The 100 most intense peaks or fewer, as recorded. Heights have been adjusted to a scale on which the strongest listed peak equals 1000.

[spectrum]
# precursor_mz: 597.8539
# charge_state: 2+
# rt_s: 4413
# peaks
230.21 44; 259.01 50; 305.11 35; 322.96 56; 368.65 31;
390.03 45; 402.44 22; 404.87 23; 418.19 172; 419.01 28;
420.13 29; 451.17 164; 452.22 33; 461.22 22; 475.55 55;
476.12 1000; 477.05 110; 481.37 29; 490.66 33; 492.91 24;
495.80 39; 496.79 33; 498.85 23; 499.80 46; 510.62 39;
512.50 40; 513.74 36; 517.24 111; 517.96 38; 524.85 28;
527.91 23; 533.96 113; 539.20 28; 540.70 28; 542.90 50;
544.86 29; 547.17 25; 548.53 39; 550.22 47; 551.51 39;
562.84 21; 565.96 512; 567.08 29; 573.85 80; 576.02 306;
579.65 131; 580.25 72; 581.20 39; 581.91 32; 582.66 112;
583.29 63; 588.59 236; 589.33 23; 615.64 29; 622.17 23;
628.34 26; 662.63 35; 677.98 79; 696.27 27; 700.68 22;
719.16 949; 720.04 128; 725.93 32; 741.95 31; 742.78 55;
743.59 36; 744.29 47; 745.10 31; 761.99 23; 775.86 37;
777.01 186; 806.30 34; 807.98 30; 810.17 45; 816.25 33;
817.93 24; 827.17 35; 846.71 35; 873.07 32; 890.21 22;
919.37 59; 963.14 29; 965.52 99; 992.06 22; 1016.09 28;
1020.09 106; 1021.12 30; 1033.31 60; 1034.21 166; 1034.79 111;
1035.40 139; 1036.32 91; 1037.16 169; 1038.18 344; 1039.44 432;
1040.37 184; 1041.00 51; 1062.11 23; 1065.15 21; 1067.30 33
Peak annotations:
476.12  y4
418.19  b1 +(tmtpro)-I
517.24  b2 +V
719.16  b4 +SD
806.30  b5 +S
919.37  b6 +L
259.01  y2-17
588.59  prec-18^2
419.01  b1 13C
477.05  y4 13C
720.04  b4 13C
Leading candidate: (tmtpro)-IVSDSLTR
Estimated confidence: likely, 75%
Other possibilities: other - unlikely, 25%

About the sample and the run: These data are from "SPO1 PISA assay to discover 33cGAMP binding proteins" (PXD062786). The sample was prepared from Bacillus phage SPO1. The sample: material: phage-infected cell lysate; extract: soluble protein after heat treatment (PISA); multiplexed conditions: buffer control, 3′3′-cGAMP 200 µM, 3′3′-cGG 200 µM; heat gradient 48–58 °C. The digestion used trypsin. Data were collected with CID fragmentation on Orbitrap Eclipse. Expect fragment mass errors of up to 0.5 m/z.